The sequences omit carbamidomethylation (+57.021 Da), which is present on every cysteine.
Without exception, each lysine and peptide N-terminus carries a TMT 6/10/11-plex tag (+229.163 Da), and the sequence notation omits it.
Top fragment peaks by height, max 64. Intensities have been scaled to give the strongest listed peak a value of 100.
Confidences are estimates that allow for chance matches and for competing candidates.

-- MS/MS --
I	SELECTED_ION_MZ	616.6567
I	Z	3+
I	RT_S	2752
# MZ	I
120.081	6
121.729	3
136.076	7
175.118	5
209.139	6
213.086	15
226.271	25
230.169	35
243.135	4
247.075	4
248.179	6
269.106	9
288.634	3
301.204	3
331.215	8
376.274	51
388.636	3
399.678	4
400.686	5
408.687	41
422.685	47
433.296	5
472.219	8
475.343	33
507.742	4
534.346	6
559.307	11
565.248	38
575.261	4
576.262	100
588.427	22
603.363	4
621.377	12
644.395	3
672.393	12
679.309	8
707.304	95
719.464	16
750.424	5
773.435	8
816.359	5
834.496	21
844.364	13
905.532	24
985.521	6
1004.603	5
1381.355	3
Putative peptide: ACDMHVADMLVK (confidence 0.99)
Modifications: only the fixed ones | Molecular formula: C73[13C]8H136N18[15N]2O22S3 | Matched intensity: 70% | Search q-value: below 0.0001 | Protein: Caspase-2 (CASP2, P42575) | Position in protein: 398-409 | Taxon: Homo sapiens
Assignments: 230.169: intact tag; 247.075: internal DM; 269.106: internal MH; 301.204: b1; 376.274: y1; 422.685: b5(2+); 472.219: b6(2+); 475.343: y2; 507.742: b7(2+); 565.248: b8(2+); 576.262: b3; 588.427: y3; 679.309: a4; 707.304: b4; 719.464: y4; 834.496: y5; 844.364: b5; 905.532: y6; 1004.603: y7

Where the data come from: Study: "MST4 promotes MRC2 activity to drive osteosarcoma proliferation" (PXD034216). organism=Homo sapiens. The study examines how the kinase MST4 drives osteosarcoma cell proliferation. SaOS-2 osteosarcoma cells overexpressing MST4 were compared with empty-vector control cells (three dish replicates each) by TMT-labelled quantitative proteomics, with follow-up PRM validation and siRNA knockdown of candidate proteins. Conditions of this sample: strain: SaOS-2; material: osteosarcoma cells; tmt mix: MST4 overexpression and empty vector control, three replicates each. Proteolysis was carried out with trypsin. Acquisition details: instrument Orbitrap Fusion, fragmentation HCD.